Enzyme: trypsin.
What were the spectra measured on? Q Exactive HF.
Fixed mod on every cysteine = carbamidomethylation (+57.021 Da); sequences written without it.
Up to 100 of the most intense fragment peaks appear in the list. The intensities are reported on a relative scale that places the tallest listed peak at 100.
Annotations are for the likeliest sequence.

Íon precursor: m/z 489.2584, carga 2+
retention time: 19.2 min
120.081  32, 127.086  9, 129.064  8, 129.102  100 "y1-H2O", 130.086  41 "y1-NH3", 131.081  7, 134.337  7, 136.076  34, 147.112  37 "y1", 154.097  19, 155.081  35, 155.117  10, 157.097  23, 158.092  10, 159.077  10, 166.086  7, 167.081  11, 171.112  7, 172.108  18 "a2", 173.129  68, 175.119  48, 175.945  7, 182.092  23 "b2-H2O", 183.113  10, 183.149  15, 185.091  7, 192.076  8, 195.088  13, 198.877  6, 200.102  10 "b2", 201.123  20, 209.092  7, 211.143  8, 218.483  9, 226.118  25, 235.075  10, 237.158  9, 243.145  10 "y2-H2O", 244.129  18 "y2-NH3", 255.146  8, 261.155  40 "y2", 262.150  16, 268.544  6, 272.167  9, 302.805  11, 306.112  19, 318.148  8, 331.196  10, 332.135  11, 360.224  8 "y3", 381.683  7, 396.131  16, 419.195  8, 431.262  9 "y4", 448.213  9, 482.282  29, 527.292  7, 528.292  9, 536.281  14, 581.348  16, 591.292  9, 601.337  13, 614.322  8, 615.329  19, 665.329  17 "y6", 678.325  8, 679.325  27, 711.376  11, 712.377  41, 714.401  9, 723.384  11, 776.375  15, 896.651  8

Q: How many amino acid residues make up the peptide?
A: The peptide is 9 residues long.

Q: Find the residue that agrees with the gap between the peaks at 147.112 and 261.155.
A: Between the peaks lies a gap of 114.043, matching asparagine (N), for which the residue mass is 114.043.

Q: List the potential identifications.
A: QALSM(+15.99)AVNK
Match probability: 99%

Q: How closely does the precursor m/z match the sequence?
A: Calc. m/z 489.2579, error +1.1 ppm.